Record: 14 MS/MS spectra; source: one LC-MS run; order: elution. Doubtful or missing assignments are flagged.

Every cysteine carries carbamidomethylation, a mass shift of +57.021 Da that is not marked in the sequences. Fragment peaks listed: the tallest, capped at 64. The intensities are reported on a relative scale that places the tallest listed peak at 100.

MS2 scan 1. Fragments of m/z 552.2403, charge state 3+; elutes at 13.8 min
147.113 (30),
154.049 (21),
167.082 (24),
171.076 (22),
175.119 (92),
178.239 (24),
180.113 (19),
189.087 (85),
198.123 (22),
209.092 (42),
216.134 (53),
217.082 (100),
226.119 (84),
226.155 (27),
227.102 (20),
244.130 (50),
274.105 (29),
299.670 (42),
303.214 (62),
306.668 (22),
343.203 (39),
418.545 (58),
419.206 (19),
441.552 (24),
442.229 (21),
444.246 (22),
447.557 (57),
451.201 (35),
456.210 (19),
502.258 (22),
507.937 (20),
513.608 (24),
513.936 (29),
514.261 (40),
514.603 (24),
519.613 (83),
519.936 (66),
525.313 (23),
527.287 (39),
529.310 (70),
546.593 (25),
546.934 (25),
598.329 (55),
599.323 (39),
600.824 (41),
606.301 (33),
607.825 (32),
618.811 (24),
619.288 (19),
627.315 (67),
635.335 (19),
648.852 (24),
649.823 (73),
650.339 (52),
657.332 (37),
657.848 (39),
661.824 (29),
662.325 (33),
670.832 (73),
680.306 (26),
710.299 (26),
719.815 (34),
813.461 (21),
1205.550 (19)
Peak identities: y1 at 175.119 | a2 at 189.087 | b2 at 217.082 | y5-H3PO4++ at 306.668 | y7-H3PO4++ at 442.229 | y10+++ at 451.201 | y10-H3PO4++ at 627.315 | y11-H3PO4++ at 670.832 | y5 at 710.299 | y11++ at 719.815
ID: SESPCLRDS[+79.9663]PDRR (0.90)
PTMs: phosphorylation on S9; From protein: DNA-binding protein SATB2 (Satb2, Q8VI24)

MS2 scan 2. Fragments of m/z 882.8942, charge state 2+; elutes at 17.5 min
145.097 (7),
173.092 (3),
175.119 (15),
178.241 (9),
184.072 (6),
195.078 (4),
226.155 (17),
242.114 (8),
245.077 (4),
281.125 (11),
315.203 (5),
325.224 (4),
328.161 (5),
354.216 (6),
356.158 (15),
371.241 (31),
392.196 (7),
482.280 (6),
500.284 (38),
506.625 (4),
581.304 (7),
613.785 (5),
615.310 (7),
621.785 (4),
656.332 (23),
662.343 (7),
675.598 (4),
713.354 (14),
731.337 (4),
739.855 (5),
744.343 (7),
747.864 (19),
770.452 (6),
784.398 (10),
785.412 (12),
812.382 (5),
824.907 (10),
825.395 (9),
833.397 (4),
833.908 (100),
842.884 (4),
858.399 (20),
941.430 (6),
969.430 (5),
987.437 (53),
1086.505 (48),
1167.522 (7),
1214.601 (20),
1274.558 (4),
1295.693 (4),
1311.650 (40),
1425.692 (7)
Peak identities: a2 at 145.097 | b2 at 173.092 | y1 at 175.119 | int PK at 226.155 | b3-H3PO4 at 242.114 | int ED at 245.077 | int PKV at 325.224 | y3-NH3 at 354.216 | b4-H3PO4 at 356.158 | y3 at 371.241 | y4 at 500.284 | b6-H3PO4 at 581.304 | y5 at 615.310 | y11++ at 656.332 | y12++ at 713.354 | y6 at 744.343 | y13-H3PO4++ at 747.864 | precursor-H3PO4++ at 833.908 | y7 at 858.399 | y8-H2O at 969.430 | y8 at 987.437 | y9 at 1086.505 | b11-H3PO4 at 1167.522 | y10 at 1214.601 | y11 at 1311.650 | y12 at 1425.692
ID: TAS[+79.9663]NPKVENEDEPVR (0.95)
PTMs: phosphorylation on S3; From protein: Isoform 2 of Phosphatidylinositol 4-kinase beta (Pi4kb, Q8BKC8-2)

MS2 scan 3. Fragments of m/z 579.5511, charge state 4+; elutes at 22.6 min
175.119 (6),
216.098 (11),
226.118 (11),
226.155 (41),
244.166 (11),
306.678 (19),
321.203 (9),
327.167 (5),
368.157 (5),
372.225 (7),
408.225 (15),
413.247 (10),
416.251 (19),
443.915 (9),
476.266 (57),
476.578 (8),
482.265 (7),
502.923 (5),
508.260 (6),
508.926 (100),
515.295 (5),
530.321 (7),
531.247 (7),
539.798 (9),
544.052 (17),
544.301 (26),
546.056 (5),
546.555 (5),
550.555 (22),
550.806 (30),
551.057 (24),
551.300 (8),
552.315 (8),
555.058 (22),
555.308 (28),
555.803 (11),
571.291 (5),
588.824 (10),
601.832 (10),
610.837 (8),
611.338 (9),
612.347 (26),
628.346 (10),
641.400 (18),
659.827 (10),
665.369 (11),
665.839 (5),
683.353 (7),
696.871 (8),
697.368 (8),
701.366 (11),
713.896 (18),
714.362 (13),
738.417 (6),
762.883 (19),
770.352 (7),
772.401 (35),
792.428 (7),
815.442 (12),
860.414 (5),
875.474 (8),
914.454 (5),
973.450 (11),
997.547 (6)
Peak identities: y6++ at 321.203 | b12+++ at 408.225 | y8++ at 413.247 | y4 at 416.251 | precursor-H3PO4++++ at 555.058 | precursor-H3PO4++++ isotope at 555.308 | y12-H3PO4++ at 610.837 | y12-H3PO4++ isotope at 611.338 | y6 at 641.400 | y12++ at 659.827 | b7-H2O at 683.353 | b14-H3PO4++ at 696.871 | b14-H3PO4++ isotope at 697.368 | b7 at 701.366 | b8 at 772.401 | b10 at 997.547
ID: SGPKPFSAPKPQTS[+79.9663]PSPKPATK (0.75) or SGPKPFSAPKPQT[+79.9663]SPSPKPATK (0.10)
The peaks do not settle the modification site.
From protein: Adenylyl cyclase-associated protein 1 (Cap1, P40124)

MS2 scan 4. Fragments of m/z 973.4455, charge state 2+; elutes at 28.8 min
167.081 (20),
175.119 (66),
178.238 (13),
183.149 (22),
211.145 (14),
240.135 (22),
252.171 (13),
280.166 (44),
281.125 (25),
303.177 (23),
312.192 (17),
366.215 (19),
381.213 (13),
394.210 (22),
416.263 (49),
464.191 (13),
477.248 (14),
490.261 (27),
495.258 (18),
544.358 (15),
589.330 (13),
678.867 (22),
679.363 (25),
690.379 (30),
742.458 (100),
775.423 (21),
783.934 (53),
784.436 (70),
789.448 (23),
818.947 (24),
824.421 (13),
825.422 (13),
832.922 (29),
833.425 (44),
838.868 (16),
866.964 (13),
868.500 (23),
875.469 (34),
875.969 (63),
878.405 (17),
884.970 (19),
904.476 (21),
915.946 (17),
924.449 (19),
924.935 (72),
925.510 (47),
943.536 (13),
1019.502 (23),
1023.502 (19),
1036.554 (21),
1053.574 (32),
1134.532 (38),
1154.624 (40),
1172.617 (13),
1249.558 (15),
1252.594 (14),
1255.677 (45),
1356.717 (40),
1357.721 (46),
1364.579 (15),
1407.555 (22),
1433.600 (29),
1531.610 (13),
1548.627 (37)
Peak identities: y1 at 175.119 | int PL-CO at 183.149 | int PL at 211.145 | b4-H3PO4 at 281.125 | y2 at 303.177 | int PLT at 312.192 | b5-H3PO4 at 394.210 | y3 at 416.263 | b6-H3PO4 at 495.258 | y4 at 544.358 | y13-H3PO4++ at 678.867 | y13-H3PO4++ isotope at 679.363 | y6 at 742.458 | y15-H3PO4++ at 783.934 | y15-H3PO4++ isotope at 784.436 | y15++ at 832.922 | y15++ isotope at 833.425 | y8-H3PO4 at 868.500 | precursor-H3PO4++ at 924.449 | y9 at 1023.502 | y10-H3PO4 at 1053.574 | y10-NH3 at 1134.532 | y11-H3PO4 at 1154.624 | y11 at 1252.594 | y12-H3PO4 at 1255.677 | y13-H3PO4 at 1356.717 | y13-H3PO4 isotope at 1357.721
ID: GGS[+79.9663]PLTTTQGGS[+79.9663]PTKLQR (0.99)
PTMs: phosphorylation on S3 and phosphorylation on S12; From protein: Catenin delta-2 (Ctnnd2, O35927)

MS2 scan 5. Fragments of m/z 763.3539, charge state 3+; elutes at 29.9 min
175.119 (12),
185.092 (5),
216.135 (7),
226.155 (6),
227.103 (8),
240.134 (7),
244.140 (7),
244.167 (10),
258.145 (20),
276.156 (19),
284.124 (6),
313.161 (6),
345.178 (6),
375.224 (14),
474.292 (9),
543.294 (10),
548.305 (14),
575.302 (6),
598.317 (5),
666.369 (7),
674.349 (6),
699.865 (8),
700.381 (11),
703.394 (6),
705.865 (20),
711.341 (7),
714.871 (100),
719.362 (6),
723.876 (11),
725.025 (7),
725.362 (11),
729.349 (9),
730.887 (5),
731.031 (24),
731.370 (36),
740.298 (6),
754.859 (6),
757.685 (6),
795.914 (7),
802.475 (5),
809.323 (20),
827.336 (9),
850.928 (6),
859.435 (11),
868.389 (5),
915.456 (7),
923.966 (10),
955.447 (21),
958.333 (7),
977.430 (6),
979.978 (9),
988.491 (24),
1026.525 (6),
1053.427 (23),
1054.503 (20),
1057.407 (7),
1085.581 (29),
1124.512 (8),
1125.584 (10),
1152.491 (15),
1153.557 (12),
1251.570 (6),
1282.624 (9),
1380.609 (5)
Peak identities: y2-H2O at 258.145 | y2 at 276.156 | y10++ at 543.294 | y5 at 575.302 | y11-H2O++ at 598.317 | y6 at 703.394 | precursor-NH3+++ at 757.685 | y7 at 802.475 | b9-H2O at 958.333 | b10-H3PO4 at 977.430 | b10-H2O at 1057.407 | y10 at 1085.581
ID: ETGTEHS[+79.9663]PGVQPADVKEVAEK (0.70) or ETGT[+79.9663]EHSPGVQPADVKEVAEK (0.10) or ET[+79.9663]GTEHSPGVQPADVKEVAEK (0.10)
The peaks do not settle the modification site.
From protein: Mth938 domain-containing protein (Aamdc, Q8R0P4)

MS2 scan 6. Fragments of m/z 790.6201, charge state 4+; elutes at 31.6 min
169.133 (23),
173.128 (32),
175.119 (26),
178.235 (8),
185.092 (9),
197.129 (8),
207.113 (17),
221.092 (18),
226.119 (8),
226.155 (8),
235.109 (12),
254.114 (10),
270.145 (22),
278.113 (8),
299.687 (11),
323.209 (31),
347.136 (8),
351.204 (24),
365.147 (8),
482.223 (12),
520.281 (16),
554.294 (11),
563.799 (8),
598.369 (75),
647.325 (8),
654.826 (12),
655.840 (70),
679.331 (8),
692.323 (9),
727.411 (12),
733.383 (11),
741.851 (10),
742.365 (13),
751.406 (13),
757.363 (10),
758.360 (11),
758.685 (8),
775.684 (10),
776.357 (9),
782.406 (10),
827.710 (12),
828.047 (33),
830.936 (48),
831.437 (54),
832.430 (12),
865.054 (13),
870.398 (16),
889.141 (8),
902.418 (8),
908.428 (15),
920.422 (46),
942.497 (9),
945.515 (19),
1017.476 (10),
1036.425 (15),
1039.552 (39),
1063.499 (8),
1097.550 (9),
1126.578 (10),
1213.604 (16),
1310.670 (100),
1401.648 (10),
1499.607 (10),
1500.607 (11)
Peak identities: int PV-CO at 169.133 | y1 at 175.119 | int PS at 185.092 | int PV at 197.129 | b2 at 221.092 | int PAT at 270.145 | b3 at 278.113 | y5++ at 299.687 | b4-H2O at 347.136 | int PGPV at 351.204 | b4 at 365.147 | int PPATD at 482.223 | y9++ at 520.281 | y16+++ at 554.294 | y10++ at 563.799 | y5 at 598.369 | y12-NH3++ at 647.325 | y12++ at 655.840 | y6 at 727.411 | y15++ at 782.406 | y16++ at 830.936 | y16++ isotope at 831.437 | b10-H3PO4 at 920.422 | y8 at 942.497 | b11-H3PO4 at 1017.476 | y9 at 1039.552 | y10 at 1126.578 | y12 at 1310.670 | b15-H3PO4 at 1401.648 | b15 at 1499.607 | b15 isotope at 1500.607
ID: YGGSVGSRSS[+79.9663]PPATDPGPVPSSPSQEPPTKR (0.60) or YGGSVGSRS[+79.9663]SPPATDPGPVPSSPSQEPPTKR (0.15) or YGGSVGS[+79.9663]RSSPPATDPGPVPSSPSQEPPTKR (0.10)
The peaks do not settle the modification site.
From protein: UBX domain-containing protein 1 (Ubxn1, Q922Y1)

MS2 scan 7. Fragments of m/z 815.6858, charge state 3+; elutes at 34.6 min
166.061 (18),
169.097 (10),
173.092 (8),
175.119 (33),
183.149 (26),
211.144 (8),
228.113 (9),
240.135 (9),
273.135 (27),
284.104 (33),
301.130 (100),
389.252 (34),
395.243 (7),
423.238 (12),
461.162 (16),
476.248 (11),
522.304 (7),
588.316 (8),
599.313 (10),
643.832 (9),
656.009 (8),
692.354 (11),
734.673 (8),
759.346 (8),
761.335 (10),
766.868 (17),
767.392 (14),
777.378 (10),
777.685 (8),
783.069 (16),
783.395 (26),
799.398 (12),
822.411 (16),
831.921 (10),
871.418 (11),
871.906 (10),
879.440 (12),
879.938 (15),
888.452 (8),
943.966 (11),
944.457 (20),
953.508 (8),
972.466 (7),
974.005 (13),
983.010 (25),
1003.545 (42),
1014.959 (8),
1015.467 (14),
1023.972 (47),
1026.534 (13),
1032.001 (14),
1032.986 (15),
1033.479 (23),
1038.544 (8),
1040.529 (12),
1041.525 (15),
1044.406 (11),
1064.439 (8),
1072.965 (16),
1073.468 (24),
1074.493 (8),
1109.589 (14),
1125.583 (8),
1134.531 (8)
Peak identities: y1 at 175.119 | a2 at 273.135 | b2 at 301.130 | y3 at 389.252 | b3 at 461.162 | y6 at 692.354 | y19+++ at 761.335 | y15-H3PO4++ at 822.411 | y16-H3PO4++ at 879.440 | y16-H3PO4++ isotope at 879.938 | y17-H3PO4++ at 943.966 | y9 at 1003.545 | y18-H3PO4++ at 1023.972 | y18-NH3++ at 1064.439 | y18++ at 1072.965 | y18++ isotope at 1073.468
ID: YHCENPASCRS[+79.9663]PTLSTDTLR (0.80) or YHCENPAS[+79.9663]CRSPTLSTDTLR (0.10)
The peaks do not settle the modification site.
From protein: IQ motif and SEC7 domain-containing protein 3 (Iqsec3, Q3TES0)

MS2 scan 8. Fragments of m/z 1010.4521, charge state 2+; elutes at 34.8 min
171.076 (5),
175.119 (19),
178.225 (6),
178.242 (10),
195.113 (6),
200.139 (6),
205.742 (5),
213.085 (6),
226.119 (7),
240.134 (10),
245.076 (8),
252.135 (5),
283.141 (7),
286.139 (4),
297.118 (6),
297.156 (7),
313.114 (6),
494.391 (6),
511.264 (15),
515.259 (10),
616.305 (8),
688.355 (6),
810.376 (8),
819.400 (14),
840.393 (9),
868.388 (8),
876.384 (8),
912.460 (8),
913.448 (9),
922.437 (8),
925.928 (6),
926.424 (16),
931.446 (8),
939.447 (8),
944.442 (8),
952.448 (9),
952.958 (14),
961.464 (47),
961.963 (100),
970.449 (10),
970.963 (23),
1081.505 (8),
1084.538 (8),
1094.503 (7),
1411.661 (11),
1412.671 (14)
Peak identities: y1 at 175.119 | int PAG at 226.119 | b3 at 286.139 | b5-H3PO4 at 511.264 | y5 at 515.259 | y6 at 616.305 | y8 at 840.393 | precursor-H3PO4++ at 961.464 | precursor-H3PO4++ isotope at 961.963 | y13 at 1411.661 | y13 isotope at 1412.671
ID: VADRS[+79.9663]PTEMLHSTPAGDR (0.90)
PTMs: phosphorylation on S5; From protein: Transmembrane protein 41B (Tmem41b, Q8K1A5)

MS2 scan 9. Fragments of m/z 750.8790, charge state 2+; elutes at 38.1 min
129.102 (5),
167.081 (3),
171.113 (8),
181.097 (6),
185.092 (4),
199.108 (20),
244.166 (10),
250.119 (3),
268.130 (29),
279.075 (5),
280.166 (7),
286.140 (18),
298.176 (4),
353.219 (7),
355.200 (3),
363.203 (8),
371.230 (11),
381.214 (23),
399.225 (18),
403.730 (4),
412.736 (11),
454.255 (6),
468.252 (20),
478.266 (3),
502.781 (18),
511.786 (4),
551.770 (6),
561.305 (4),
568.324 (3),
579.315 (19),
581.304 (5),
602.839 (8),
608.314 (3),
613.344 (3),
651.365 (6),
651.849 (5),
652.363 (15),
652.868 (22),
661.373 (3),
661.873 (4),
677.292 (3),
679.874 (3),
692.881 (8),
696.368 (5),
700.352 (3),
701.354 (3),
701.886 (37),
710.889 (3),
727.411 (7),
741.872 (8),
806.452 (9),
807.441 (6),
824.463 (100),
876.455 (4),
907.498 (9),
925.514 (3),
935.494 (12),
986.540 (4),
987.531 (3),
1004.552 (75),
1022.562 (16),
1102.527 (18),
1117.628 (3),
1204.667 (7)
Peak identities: y1-H2O at 129.102 | int PS-H2O at 167.081 | a2 at 171.113 | b2-H2O at 181.097 | int PS at 185.092 | b2 at 199.108 | y2 at 244.166 | b3-H2O at 268.130 | int PT[+79.9663] at 279.075 | int PSL-H2O at 280.166 | b3 at 286.140 | int PSL at 298.176 | y3-H2O at 355.200 | a4 at 371.230 | b4-H2O at 381.214 | b4 at 399.225 | y7-H2O++ at 403.730 | y7++ at 412.736 | y8-H3PO4++ at 454.255 | b5-H2O at 478.266 | y9-H3PO4++ at 502.781 | y9++ at 551.770 | b6-H3PO4 at 579.315 | int PPTRE at 581.304 | y11-H3PO4++ at 602.839 | y10++ at 608.314 | y12-H3PO4++ at 651.365 | b6 at 677.292 | y12++ at 700.352 | precursor-H3PO4++ at 701.886 | y6 at 727.411 | precursor-H2O++ at 741.872 | y7-H2O at 806.452 | y7-NH3 at 807.441 | y7 at 824.463 | y8-H3PO4 at 907.498 | y9-H3PO4 at 1004.552 | y9 at 1102.527 | y10-H3PO4 at 1117.628 | y11-H3PO4 at 1204.667
ID: TPSLPT[+79.9663]PPTREPK (0.99)
PTMs: phosphorylation on T6; From protein: Microtubule-associated protein tau (Mapt, P10637)

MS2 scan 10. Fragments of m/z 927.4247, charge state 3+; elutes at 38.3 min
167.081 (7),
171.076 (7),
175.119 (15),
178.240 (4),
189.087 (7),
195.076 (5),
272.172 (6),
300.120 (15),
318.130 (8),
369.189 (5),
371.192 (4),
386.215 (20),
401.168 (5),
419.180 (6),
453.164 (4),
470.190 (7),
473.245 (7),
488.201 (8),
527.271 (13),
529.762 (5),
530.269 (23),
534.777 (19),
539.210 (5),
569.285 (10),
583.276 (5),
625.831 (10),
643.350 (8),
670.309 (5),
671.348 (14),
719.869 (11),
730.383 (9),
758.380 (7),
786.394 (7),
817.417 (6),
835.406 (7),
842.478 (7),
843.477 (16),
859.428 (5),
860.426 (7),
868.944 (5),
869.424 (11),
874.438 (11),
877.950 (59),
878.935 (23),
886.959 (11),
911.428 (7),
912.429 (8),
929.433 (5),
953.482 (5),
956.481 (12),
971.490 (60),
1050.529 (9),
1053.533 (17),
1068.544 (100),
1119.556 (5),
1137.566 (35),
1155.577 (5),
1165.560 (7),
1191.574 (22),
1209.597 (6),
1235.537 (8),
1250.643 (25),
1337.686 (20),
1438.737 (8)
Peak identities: y1 at 175.119 | y2 at 272.172 | y10++ at 527.271 | b10++ at 529.762 | y6 at 671.348 | y7 at 758.380 | b7 at 786.394 | y8 at 859.428 | y9 at 956.481 | y10 at 1053.533 | y12-H3PO4 at 1209.597
ID: KQAEDTISNASSQLSS[+79.9663]PPTSPQSSPR (0.60) or KQAEDTISNASSQLS[+79.9663]SPPTSPQSSPR (0.20)
The peaks do not settle the modification site.
From protein: Rap guanine nucleotide exchange factor 2 (Rapgef2, Q8CHG7)

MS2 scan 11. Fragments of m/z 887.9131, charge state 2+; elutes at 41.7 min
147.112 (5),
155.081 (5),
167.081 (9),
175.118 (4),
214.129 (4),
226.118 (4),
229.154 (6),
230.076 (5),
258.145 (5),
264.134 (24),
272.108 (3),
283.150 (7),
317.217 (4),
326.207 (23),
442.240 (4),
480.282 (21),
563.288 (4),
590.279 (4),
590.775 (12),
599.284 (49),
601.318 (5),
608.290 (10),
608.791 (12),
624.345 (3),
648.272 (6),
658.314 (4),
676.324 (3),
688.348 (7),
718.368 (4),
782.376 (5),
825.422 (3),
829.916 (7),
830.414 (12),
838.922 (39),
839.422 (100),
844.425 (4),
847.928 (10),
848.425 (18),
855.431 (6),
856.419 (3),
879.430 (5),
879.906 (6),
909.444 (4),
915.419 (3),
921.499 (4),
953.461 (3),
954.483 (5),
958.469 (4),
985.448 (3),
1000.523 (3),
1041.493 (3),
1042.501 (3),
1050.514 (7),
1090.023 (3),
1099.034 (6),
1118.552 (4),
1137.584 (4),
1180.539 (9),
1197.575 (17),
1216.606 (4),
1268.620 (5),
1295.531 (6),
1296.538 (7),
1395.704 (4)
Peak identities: b2 at 214.129 | y2 at 229.154 | b3-H3PO4 at 283.150 | y3 at 326.207 | int LRGD at 442.240 | y5 at 480.282 | b11-H3PO4++ at 599.284 | b11++ at 648.272 | b13-H3PO4++ at 676.324 | precursor-H3PO4++ at 838.922 | y9 at 921.499 | y11 at 1137.584 | b11 at 1295.531 | b11 isotope at 1296.538
ID: RGS[+79.9663]QESELRGDPGPPL (0.85)
PTMs: phosphorylation on S3; From protein: calcium/calmodulin-dependent protein kinase (Camk1d, Q3UH04)

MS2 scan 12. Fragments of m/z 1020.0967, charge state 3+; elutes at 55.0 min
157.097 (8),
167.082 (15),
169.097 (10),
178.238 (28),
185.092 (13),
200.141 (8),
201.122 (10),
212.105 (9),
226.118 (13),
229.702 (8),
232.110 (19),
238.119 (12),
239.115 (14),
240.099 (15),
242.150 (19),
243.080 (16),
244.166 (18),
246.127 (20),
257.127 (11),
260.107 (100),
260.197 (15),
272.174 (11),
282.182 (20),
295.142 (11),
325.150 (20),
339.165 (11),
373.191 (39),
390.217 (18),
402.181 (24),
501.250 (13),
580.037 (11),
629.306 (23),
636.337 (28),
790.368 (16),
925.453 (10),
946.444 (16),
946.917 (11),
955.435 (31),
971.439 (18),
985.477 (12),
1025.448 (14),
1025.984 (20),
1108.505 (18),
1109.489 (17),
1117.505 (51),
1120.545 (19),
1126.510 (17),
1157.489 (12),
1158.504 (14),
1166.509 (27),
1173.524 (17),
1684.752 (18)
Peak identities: a2 at 232.110 | b2 at 260.107 | y2 at 260.197 | b3 at 373.191 | int CLQ at 402.181 | b4 at 501.250 | b5 at 629.306 | y6 at 636.337 | y19-H3PO4++ at 955.435 | y11-H3PO4 at 1120.545 | y23-H3PO4++ at 1166.509 | y17-H3PO4 at 1684.752
ID: VCLQQPSAS[+79.9663]PQGGSSFESRGS[+79.9663]DTGSMLK (0.35) or VCLQQPSAS[+79.9663]PQGGSSFES[+79.9663]RGSDTGSMLK (0.25) or VCLQQPS[+79.9663]ASPQGGSSFESRGS[+79.9663]DTGSMLK (0.10) or VCLQQPS[+79.9663]ASPQGGSSFES[+79.9663]RGSDTGSMLK (0.05)
The peaks do not settle the modification site.

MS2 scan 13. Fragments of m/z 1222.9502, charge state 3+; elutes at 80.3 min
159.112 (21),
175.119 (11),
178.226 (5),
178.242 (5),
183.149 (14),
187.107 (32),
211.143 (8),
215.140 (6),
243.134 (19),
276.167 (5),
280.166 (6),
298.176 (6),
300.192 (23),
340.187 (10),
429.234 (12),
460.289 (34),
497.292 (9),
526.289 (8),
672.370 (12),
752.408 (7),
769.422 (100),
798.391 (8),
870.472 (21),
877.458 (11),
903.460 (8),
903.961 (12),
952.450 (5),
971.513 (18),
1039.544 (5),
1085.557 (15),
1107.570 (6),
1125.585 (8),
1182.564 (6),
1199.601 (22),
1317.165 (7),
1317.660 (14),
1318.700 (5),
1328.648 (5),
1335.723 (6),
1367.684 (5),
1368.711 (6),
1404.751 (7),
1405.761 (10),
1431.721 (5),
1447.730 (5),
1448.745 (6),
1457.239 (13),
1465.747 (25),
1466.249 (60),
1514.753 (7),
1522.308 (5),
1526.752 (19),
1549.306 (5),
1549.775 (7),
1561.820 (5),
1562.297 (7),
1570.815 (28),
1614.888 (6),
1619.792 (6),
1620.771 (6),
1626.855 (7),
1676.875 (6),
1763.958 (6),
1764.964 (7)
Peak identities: a2 at 159.112 | y1 at 175.119 | int PL-CO at 183.149 | b2 at 187.107 | int PL at 211.143 | int LT at 215.140 | int IE at 243.134 | y2 at 276.167 | int PVT-H2O at 280.166 | int PVT at 298.176 | b3 at 300.192 | int IEP at 340.187 | b4 at 429.234 | y4 at 460.289 | b5 at 526.289 | y6 at 672.370 | y7-NH3 at 752.408 | y7 at 769.422 | y15-H3PO4++ at 798.391 | y8 at 870.472 | y17-H3PO4++ at 903.460 | y17-H3PO4++ isotope at 903.961 | y17++ at 952.450 | y9 at 971.513 | y10 at 1085.557 | y11-NH3 at 1182.564 | y11 at 1199.601 | y25-H3PO4++ at 1317.165 | y25-H3PO4++ isotope at 1317.660 | y12 at 1328.648 | y26-H3PO4++ at 1367.684 | b13 at 1405.761 | y28-H3PO4++ at 1465.747 | y28-H3PO4++ isotope at 1466.249 | y28++ at 1514.753 | y29-H3PO4++ at 1522.308 | y14 at 1526.752 | y29-H2O++ at 1562.297 | y30-H3PO4++ at 1570.815 | y30++ at 1619.792 | b17 at 1763.958 | b17 isotope at 1764.964
ID: SVIEPLPVTPTRDVATSPIS[+79.9663]PTENNTTPPDALTR (0.98)
PTMs: phosphorylation on S20; From protein: Serine/threonine-protein kinase PAK 1 (Pak1, O88643)

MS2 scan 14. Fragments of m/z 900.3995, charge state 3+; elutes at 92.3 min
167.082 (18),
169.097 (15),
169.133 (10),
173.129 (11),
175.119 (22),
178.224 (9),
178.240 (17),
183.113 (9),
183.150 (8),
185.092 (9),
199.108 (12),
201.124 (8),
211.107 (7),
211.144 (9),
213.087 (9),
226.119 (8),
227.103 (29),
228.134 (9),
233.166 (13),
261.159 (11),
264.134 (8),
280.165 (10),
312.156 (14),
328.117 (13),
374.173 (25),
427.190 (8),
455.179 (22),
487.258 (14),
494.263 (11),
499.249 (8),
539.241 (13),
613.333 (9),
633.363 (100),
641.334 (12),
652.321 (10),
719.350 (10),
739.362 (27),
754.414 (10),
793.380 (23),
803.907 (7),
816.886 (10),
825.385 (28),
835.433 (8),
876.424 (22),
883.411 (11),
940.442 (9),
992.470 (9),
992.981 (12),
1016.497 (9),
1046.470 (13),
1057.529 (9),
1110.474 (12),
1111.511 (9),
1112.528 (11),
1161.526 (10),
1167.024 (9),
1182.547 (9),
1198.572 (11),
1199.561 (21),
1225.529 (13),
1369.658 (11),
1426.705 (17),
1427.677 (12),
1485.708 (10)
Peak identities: y1 at 175.119 | b2-H3PO4 at 183.113 | b3-H3PO4 at 280.165 | y4 at 539.241 | y5 at 652.321 | y6 at 739.362 | y14-CH4SO++ at 793.380 | y14++ at 825.385 | y7 at 876.424 | y9 at 1110.474 | y20++ at 1161.526 | y10 at 1225.529
ID: S[+79.9663]LPSLEDIDPDVLDSM[+15.9949]HSLGCFR (0.60) or SLPS[+79.9663]LEDIDPDVLDSM[+15.9949]HSLGCFR (0.25)
The peaks do not settle the modification site.
From protein: Serine/threonine-protein kinase BRSK2 (Brsk2, Q69Z98)

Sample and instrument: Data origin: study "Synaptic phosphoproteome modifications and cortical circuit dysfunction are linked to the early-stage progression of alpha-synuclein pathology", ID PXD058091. Sample source (organism): Mus musculus. Sample conditions: strain: C57; material: sensorimotor cortex homogenate; treatment: monomeric alpha-synuclein (control); time: 3 months post-injection; extract: phosphopeptide enrichment (PolyMAC). Proteolysis was carried out with trypsin. How were the spectra acquired? On Orbitrap Fusion Lumos, using HCD.